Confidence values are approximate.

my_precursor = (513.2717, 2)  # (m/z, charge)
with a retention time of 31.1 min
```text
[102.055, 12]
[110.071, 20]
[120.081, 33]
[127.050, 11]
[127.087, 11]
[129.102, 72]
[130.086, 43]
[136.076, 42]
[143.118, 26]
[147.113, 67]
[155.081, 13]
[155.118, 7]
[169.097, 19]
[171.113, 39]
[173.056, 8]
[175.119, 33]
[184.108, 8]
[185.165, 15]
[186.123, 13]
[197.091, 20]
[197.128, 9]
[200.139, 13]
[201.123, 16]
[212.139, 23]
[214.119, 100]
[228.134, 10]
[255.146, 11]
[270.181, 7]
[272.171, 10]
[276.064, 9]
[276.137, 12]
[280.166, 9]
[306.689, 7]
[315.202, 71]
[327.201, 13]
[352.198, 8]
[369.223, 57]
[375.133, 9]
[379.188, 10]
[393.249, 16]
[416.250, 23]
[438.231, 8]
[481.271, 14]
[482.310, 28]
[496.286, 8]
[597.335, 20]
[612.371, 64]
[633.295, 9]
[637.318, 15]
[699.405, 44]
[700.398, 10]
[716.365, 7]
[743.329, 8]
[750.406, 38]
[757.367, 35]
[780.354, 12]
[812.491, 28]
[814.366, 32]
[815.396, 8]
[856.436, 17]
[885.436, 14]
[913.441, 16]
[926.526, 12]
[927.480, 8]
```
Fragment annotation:
129.102 → y1-H2O
147.113 → y1
130.086 → y1-NH3
750.406 → y6
120.081 → immonium F
212.139 → b2-CH4SO
393.249 → y3
637.318 → y5
481.271 → p-CH4SO²⁺
276.137 → b2
102.055 → immonium E
780.354 → b6
633.295 → b5
716.365 → b6-CH4SO
ID: M(+15.99)KLEDFVK (99%)
PTMs: oxidation on M1 | Chemical formula: C46H76N10O14S | Calculated monoisotopic mass: 1024.5263 Da | Protein's organism: Mus musculus
Further peaks fit a co-eluting peptide: VNLSPVTPAK (2+, m/z 513.30): b2 214.119, y3 315.202, b3 327.201, y4 416.250, y6 612.371, y7 699.405, y8 812.491, y9 926.526

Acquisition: Sampled organism(s): Mus musculus. Experimental condition: material: brain lysate; extract: RNA pulldown eluate (biotin elution). The proteins were cleaved with trypsin. The data come from Q Exactive HF.